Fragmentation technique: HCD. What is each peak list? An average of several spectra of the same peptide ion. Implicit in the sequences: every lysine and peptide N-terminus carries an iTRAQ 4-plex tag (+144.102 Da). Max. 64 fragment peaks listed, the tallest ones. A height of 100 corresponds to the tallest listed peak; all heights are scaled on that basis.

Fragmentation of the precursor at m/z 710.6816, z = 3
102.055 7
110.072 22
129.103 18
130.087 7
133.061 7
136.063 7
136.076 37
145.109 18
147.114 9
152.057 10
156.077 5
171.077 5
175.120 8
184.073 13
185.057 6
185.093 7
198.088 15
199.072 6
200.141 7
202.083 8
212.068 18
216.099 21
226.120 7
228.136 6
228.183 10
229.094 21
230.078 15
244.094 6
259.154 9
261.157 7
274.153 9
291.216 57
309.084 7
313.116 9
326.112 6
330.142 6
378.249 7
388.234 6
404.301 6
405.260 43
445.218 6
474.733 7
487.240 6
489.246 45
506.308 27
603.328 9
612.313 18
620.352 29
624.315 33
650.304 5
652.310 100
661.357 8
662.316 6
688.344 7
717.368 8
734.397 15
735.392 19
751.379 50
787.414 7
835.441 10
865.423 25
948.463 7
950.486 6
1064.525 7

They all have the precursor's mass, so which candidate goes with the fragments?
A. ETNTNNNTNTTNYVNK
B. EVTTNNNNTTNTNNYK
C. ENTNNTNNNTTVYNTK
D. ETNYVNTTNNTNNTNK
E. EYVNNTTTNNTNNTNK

D, ETNYVNTTNNTNNTNK. Match counts for b and y ions: 4 for A, 2 for B, 4 for C, 11 for D and 9 for E.

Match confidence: 0.99
Labelled peaks: 102.055 (imm(E)), 136.076 (imm(Y)), 145.109 (intact tag), 198.088 (internal TN-H2O), 216.099 (internal TN), 229.094 (internal NN), 274.153 (b1), 291.216 (y1), 330.142 (internal TNN), 388.234 (y2-NH3), 405.260 (y2), 489.246 (b3), 506.308 (y3), 603.328 (y4-NH3), 620.352 (y4), 624.315 (y10-H2O++), 652.310 (b4), 717.368 (y5-NH3), 734.397 (y5), 751.379 (b5), 835.441 (y6), 865.423 (b6), 948.463 (b7-H2O)